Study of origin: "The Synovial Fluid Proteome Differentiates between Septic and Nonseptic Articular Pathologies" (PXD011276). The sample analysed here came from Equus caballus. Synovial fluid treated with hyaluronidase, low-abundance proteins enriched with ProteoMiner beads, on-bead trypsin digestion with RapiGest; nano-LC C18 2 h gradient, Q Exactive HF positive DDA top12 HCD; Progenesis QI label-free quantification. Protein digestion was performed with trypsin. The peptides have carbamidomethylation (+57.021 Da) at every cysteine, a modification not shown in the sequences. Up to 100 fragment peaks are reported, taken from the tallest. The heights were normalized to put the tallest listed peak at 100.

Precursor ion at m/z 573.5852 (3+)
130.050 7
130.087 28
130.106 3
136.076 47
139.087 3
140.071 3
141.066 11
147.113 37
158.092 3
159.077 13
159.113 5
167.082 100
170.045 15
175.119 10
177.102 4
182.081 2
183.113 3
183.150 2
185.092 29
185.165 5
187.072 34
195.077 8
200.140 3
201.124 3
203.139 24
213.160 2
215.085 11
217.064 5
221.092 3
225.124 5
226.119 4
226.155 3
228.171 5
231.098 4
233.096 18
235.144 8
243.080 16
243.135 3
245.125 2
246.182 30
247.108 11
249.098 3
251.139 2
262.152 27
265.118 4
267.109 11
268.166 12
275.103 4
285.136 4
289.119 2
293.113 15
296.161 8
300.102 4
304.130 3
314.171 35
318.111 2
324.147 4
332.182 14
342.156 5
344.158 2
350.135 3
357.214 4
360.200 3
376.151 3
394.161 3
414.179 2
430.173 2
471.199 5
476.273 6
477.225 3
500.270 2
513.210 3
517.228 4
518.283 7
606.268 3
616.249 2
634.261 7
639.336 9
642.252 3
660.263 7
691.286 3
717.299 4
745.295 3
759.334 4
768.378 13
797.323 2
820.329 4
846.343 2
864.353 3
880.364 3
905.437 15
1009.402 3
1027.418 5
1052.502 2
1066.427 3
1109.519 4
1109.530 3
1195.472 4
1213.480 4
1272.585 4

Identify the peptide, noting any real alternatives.
EMGEYGFHEYTEVK, probability 99%

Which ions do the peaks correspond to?
* 147.11 = y1
* 246.18 = y2
* 476.27 = y4
* 639.34 = y5
* 768.38 = y6
* 905.44 = y7
* 1052.50 = y8
* 1109.53 = y9
* 1272.59 = y10
* 318.11 = b3
* 130.09 = y1-NH3
* 228.17 = y2-H2O
* 357.21 = y3-H2O
* 243.08 = b2-H2O
* 300.10 = b3-H2O
* 233.10 = a2
* 342.16 = GFH internal
* 350.14 = GEY internal
* 376.15 = EYT-H2O internal
* 394.16 = EYT internal
* 414.18 = FHE internal
* 430.17 = HEY internal
* 471.20 = GFHE internal
* 136.08 = imm(Y)

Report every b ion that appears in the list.
b3.

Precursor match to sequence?
Taking 573.5837 as the calculated m/z, the error equals +2.5 ppm.

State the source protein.
Aldehyde dehydrogenase 1A1 (ALDH1A1, P15437), residues 477 to 490.